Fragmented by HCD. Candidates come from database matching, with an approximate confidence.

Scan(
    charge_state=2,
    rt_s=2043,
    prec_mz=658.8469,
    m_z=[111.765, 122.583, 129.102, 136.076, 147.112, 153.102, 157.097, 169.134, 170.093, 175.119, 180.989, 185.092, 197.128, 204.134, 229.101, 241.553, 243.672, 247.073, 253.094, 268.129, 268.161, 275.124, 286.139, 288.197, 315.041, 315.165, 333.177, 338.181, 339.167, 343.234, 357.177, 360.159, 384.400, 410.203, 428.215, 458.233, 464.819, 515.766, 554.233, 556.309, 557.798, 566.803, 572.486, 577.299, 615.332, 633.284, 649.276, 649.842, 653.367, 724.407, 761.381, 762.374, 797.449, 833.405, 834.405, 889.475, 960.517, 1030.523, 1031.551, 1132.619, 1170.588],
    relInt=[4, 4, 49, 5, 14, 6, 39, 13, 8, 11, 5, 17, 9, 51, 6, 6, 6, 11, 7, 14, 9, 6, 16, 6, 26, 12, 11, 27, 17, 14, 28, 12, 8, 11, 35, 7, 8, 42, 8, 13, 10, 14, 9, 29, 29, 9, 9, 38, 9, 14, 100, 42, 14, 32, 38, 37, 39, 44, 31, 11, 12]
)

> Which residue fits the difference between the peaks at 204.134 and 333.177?
The spacing of 129.043 matches glutamate (E), whose residue mass is 129.043.

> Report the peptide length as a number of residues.
Residue count: 13.

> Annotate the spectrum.
y(1) +K = 147.112; y(2) +G = 204.134; y(3) +E = 333.177; y(5) +PF = 577.299; y(7) +PS = 761.381; y(8) +K = 889.475; y(9) +A = 960.517; y(10) +A = 1031.551; y(11)++ +T = 566.803; y(12)++ +P = 615.332; b(2) +SP = 185.092; b(3) +T = 286.139; b(4) +A = 357.177; b(5) +A = 428.215; b(6) +K = 556.309; b(7) +P = 653.367; b(12) = 1170.588; y(1)-H2O = 129.102; y(3)-H2O = 315.165; y(11)-H2O++ = 557.798; b(3)-H2O = 268.129; b(4)-H2O = 339.167; b(5)-H2O = 410.203; a(2) = 157.097; precursor-H2O++ = 649.842

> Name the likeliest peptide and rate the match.
SPTAAKPSPFEGK - confident

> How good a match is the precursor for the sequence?
Referenced to the computed m/z of 658.8459, the error is +1.5 ppm.

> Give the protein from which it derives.
Serine/threonine-protein phosphatase 1 regulatory subunit 10 (PPP1R10, Q96QC0), residues 313 to 325.